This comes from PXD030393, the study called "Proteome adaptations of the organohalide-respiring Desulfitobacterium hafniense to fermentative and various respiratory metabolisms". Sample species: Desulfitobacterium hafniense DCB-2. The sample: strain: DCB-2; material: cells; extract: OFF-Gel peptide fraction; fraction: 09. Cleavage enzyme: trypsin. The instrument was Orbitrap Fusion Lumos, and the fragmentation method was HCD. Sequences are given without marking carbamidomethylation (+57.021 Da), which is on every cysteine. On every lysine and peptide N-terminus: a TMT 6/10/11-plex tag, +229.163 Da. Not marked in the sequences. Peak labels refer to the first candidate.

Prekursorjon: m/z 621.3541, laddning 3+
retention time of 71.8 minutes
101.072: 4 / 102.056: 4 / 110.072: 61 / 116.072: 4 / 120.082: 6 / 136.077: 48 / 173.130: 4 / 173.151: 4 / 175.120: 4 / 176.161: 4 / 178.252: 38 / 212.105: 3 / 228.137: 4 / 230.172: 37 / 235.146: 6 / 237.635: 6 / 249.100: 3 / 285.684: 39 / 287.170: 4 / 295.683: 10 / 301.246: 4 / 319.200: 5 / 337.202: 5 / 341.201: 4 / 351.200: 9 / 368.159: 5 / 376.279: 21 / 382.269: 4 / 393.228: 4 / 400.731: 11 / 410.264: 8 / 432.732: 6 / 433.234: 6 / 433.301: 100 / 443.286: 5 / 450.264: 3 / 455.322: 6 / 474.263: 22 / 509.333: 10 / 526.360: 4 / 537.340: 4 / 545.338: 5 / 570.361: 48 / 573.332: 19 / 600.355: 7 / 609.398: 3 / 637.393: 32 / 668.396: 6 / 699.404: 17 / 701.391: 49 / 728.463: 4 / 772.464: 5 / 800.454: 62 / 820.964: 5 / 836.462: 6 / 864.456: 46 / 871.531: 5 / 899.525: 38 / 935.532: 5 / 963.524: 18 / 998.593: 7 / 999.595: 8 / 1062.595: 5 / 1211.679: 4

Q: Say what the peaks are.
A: 376.279 = y1, 433.301 = y2, 570.361 = y3, 285.684 = y3^2, 699.404 = y4, 800.454 = y5, 400.731 = y5^2, 899.525 = y6, 450.264 = y6^2, 998.593 = y7, 474.263 = b2, 573.332 = b3, 701.391 = b4, 864.456 = b5, 963.524 = b6, 1062.595 = b7, 341.201 = y4-18^2, 410.264 = b2-64, 509.333 = b3-64, 637.393 = b4-64, 545.338 = a3, 836.462 = a5, 935.532 = a6, 228.137 = int(VQ), 368.159 = int(TEH), 101.072 = Q immonium, 102.056 = E immonium, 110.072 = H immonium, 136.077 = Y immonium, 230.172 = tag ion, 999.595 = y7 iso1

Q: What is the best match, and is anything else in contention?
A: PM(ox)VQYVVTEHGK
Probability: 0.90
Other contenders: P(ox)MVQYVVTEHGK (0.10)
Same sequence; the site is what is uncertain.

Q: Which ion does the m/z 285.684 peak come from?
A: Peak at m/z 285.684, assigned y3^2: the last 3 residues (HGK), charge 2+.

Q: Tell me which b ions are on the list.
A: b2, b3, b4, b5, b6 and b7.

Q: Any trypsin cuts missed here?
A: Count: 0.

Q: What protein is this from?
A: Probable butyrate:acetyl-CoA coenzyme A-transferase (Dhaf_4529, B8FWN2), residues 393 to 404.